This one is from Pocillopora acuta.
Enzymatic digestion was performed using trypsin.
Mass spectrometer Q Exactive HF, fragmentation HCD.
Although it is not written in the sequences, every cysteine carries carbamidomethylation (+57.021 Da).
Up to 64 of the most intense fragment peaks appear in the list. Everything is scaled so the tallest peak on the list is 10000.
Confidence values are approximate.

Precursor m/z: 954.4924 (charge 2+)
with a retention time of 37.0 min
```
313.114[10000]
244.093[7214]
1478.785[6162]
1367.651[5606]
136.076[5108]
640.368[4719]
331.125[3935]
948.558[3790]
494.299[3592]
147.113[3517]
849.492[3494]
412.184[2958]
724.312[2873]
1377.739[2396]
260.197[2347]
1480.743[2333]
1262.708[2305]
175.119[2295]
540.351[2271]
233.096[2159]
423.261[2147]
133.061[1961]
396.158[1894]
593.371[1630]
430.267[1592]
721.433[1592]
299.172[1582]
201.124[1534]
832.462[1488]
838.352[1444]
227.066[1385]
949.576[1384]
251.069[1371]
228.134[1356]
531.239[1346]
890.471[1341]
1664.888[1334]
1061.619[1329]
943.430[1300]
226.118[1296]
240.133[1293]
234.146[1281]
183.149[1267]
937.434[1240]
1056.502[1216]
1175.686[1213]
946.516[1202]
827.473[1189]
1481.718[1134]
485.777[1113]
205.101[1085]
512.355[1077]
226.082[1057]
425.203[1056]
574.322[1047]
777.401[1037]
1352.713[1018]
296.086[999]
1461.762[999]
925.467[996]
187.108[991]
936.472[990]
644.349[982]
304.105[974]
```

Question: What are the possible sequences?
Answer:
1) DQSVTDSNLVQQVAYLK	high, 99%

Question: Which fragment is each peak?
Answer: 136.076 (imm Y) | 147.113 (y1) | 187.108 (SV internal) | 201.124 (VT internal) | 226.082 (b2-H2O) | 227.066 (b2-NH3) | 228.134 (NL internal) | 244.093 (b2) | 260.197 (y2) | 299.172 (QVA internal) | 313.114 (b3-H2O) | 331.125 (b3) | 412.184 (b4-H2O) | 423.261 (y3) | 494.299 (y4) | 531.239 (b5) | 593.371 (y5) | 721.433 (y6) | 832.462 (y7-NH3) | 849.492 (y7) | 948.558 (y8) | 1175.686 (y10) | 1262.708 (y11) | 1377.739 (y12) | 1461.762 (y13-NH3) | 1478.785 (y13) | 1664.888 (y15)

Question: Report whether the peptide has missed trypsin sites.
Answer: No, none.